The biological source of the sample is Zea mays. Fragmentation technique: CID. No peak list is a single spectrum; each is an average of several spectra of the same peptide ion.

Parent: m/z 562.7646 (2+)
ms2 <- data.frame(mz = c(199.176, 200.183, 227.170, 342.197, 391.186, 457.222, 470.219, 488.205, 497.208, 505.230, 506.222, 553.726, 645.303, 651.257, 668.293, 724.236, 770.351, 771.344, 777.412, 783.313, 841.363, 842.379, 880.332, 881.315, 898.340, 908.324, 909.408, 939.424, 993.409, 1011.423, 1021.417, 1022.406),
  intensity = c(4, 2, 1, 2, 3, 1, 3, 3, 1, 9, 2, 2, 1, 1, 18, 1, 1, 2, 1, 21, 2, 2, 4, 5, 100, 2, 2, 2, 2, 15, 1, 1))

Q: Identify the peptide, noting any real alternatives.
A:
1. LIDDYNSER 0.99

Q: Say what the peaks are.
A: {"199.176": "a2", "227.170": "b2", "342.197": "b3", "391.186": "y3", "457.222": "b4", "488.205": "y4-NH3", "497.208": "y8-H2O++", "505.230": "y4", "506.222": "y8++", "651.257": "y5-NH3", "668.293": "y5", "783.313": "y6", "880.332": "y7-H2O", "881.315": "y7-NH3", "898.340": "y7", "993.409": "y8-H2O", "1011.423": "y8"}

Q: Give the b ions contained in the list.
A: b2, b3 and b4.